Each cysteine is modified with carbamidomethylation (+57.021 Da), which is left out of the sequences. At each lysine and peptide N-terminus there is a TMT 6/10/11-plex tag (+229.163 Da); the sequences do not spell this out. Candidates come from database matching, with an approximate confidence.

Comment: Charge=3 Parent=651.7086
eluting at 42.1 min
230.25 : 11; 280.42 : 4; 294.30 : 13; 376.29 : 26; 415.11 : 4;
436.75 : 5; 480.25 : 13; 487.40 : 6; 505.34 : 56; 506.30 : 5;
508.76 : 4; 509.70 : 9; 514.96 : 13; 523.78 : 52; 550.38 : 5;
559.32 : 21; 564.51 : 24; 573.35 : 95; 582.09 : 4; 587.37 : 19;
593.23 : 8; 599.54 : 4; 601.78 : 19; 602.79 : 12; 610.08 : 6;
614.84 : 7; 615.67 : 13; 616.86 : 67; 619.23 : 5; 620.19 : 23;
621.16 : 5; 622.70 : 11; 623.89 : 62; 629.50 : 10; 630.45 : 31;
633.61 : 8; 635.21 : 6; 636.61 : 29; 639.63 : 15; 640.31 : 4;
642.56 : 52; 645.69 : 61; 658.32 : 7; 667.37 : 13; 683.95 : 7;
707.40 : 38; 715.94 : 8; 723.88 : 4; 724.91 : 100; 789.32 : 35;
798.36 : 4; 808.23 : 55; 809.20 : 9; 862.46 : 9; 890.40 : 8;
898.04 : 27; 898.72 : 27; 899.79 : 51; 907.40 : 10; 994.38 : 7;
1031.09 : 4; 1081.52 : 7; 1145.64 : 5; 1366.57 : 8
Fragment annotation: 294.30 is b1^2+; 376.29 is y1; 436.75 is b4^2+; 480.25 is b5^2+; 487.40 is y2-H2O; 505.34 is y2; 506.30 is y2 isotope; 514.96 is b6-H2O^2+; 523.78 is b6^2+; 559.32 is a1; 564.51 is b7-H2O^2+; 573.35 is b7^2+; 587.37 is b1; 614.84 is b8-H2O^2+; 620.19 is y3; 621.16 is y3 isotope; 623.89 is b8^2+; 635.21 is y10^2+; 645.69 is precursor-H2O^3+; 658.32 is b9-H2O^2+; 667.37 is b9^2+; 683.95 is y11^2+; 707.40 is y4; 715.94 is b10-H2O^2+; 724.91 is b10^2+; 789.32 is b11^2+; 808.23 is y5; 809.20 is y5 isotope; 890.40 is y6-NH3; 907.40 is y6; 994.38 is y7; 1081.52 is y8; 1145.64 is b7; 1366.57 is y11
Candidate: KPSTSSVTSDEK
Reliability: 99%
Modified residues: only the fixed ones
Molecular formula: C75[13C]12H148N17[15N]3O29
Theoretical neutral mass: 1952.1035 Da
Matched intensity: 64%
Bond coverage: 10 of 11
Residues the ladder does not order: S3-T4

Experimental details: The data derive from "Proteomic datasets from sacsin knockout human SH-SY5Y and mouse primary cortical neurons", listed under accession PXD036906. The biological material was derived from Mus musculus. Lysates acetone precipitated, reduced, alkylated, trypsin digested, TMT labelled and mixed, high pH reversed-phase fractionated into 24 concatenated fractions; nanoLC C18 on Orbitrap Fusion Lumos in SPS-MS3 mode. The digest was prepared with trypsin. Fragmentation: CID. Fragment m/z values are accurate only to about 0.5.